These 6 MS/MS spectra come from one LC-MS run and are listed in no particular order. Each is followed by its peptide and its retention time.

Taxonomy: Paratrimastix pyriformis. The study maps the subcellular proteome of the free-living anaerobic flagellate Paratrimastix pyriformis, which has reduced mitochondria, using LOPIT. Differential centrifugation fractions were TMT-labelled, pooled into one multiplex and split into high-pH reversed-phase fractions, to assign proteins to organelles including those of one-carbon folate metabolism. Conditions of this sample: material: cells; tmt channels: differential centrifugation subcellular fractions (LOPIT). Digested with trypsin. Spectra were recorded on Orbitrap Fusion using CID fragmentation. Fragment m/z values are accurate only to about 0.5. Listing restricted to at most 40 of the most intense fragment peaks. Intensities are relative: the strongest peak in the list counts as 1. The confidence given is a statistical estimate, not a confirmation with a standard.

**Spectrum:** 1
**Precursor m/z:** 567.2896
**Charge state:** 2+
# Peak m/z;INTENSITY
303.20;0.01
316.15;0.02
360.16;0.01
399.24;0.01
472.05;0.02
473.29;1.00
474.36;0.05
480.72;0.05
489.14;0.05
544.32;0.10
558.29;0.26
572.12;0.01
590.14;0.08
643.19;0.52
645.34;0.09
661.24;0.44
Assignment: [Acetyl]-MEGETAPK[TMT6plex] [near certain]
Peak annotations:
473.29  y2+
474.36  y2+ iso1
480.72  y7++
489.14  b4+
544.32  y3+
558.29  precursor-H2O++
572.12  b5-H2O+
590.14  b5+
643.19  b6-H2O+
645.34  y4+
661.24  b6+
tR = 68.1 min

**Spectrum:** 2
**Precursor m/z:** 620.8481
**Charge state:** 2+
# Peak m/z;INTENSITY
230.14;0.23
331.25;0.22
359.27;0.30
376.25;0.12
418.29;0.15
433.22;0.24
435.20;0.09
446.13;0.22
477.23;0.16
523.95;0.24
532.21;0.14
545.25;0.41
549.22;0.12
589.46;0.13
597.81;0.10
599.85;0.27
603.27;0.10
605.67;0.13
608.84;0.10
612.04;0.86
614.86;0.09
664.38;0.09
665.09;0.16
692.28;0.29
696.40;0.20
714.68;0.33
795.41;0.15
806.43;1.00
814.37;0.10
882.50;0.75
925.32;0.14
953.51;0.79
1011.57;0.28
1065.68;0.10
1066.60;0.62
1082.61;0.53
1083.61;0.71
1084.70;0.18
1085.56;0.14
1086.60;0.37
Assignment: [TMT6plex]-ESVFNFLR [near certain]
Peak annotations:
331.25  a1+
359.27  b1+
418.29  a2+ or y3-NH3+
435.20  y3+
446.13  b2+
545.25  b3+
549.22  y4+
612.04  precursor-H2O++
664.38  a4+
692.28  b4+
696.40  y5+
795.41  y6+
806.43  b5+
882.50  y7+
953.51  b6+
1066.60  b7+
tR = 116.6 min

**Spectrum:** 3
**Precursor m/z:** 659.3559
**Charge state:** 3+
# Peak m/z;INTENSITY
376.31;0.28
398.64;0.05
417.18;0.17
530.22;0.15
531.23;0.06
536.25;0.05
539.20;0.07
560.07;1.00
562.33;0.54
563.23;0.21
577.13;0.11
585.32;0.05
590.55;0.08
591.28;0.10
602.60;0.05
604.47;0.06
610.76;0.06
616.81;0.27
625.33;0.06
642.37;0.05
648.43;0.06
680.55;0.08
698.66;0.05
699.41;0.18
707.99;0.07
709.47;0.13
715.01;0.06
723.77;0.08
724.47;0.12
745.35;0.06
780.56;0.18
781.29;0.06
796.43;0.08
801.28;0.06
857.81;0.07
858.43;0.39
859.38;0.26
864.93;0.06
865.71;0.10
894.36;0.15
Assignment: [Acetyl]-M[Oxidation]QVLSQLPGPASFWK[TMT6plex] [near certain]
Peak annotations:
376.31  y1+
417.18  b3+
530.22  b4+
531.23  b4+ iso1
560.07  y8++
562.33  y2+
563.23  y2+ iso1
591.28  b11++
616.81  y9++
625.33  b12-H2O++
680.55  y10++
707.99  b13++
709.47  y3+
745.35  b6+
780.56  y12++
796.43  y4+
858.43  b7+
859.38  b7+ iso1
894.36  y14++
tR = 164.0 min

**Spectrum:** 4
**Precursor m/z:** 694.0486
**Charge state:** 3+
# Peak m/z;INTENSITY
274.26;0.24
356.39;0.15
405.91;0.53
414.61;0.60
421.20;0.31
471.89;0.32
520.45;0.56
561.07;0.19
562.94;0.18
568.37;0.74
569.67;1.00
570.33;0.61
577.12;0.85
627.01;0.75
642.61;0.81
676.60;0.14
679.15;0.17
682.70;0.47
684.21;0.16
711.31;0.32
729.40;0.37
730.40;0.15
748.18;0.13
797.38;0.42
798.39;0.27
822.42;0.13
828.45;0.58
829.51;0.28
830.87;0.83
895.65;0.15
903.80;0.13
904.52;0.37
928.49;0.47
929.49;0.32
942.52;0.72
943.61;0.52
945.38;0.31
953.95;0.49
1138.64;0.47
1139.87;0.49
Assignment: [TMT6plex]-ALPMSVNPIMTQFFVR [near certain]
Peak annotations:
274.26  y2+
421.20  y3+
520.45  b8++
561.07  y9-H2O++
568.37  y4+
569.67  y9++
577.12  b9++
627.01  y10++
642.61  b10++
676.60  y11++
729.40  b5+
730.40  b5+ iso1
748.18  b12-H2O++
797.38  y6+
798.39  y6+ iso1
828.45  b6+
829.51  b6+ iso1
830.87  b13++
903.80  b14++
928.49  y7+
929.49  y7+ iso1
942.52  b7+
943.61  b7+ iso1
953.95  b15++
1138.64  y9+
tR = 156.0 min

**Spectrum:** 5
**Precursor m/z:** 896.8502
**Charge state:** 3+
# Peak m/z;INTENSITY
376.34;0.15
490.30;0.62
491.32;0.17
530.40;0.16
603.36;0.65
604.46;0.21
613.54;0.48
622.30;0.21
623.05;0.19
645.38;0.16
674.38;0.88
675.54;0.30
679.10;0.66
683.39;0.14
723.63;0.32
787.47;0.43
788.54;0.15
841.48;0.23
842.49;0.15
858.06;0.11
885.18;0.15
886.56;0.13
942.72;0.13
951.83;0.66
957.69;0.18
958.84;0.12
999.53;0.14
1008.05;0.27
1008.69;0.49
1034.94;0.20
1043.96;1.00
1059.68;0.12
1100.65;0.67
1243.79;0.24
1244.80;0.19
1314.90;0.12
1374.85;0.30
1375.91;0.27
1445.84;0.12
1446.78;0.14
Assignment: [TMT6plex]-VSQTPVFATTIAGNDGLLAINK[TMT6plex] [near certain]
Peak annotations:
376.34  y1+
490.30  y2+
491.32  y2+ iso1
530.40  b8++
603.36  y3+
604.46  y3+ iso1
622.30  y10++
645.38  b4+
674.38  y4+
675.54  y4+ iso1
679.10  b11-H2O++
723.63  b12++
787.47  y5+
788.54  y5+ iso1
841.48  b6+
842.49  b6+ iso1
942.72  b17-H2O++
951.83  b17++
957.69  y7+
958.84  y7+ iso1
999.53  b18-H2O++ or b18-NH3++
1008.05  b18++
1043.96  b19++
1059.68  b8+
1243.79  y10+
1244.80  y10+ iso1
1374.85  b11+
1375.91  b11+ iso1
1445.84  b12+
tR = 139.7 min

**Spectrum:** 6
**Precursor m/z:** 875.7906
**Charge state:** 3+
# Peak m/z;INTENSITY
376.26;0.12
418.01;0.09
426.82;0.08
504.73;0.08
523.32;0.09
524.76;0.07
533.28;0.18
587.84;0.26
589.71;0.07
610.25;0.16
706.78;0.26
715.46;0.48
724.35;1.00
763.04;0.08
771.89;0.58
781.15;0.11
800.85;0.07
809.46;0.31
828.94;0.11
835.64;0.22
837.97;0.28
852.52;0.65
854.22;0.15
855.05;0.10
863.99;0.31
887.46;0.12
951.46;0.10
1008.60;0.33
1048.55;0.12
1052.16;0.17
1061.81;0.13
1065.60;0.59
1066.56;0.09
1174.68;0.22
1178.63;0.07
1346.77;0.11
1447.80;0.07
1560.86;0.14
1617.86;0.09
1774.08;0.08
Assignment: [TMT6plex]-IFLDNDNLGDTLGGVQNSM[Oxidation]K[TMT6plex] [near certain]
Peak annotations:
376.26  y1+
426.82  y5++
504.73  y7++
523.32  y2+
533.28  y8++
587.84  b8++
589.71  y9++
610.25  y3+
715.46  b11-H2O++
724.35  y4+
771.89  b12-H2O++
781.15  b12++
809.46  b13++
828.94  b14-H2O++
837.97  b14++
852.52  y5+
887.46  b15++
951.46  y6+ or b16++
1008.60  y7+
1048.55  y8-NH3+
1052.16  b18++
1065.60  y8+
1066.56  y8+ iso1
1174.68  b8+
1178.63  y9+
1346.77  b10+
1447.80  b11+
1560.86  b12+
1617.86  b13+
1774.08  b15+
tR = 129.5 min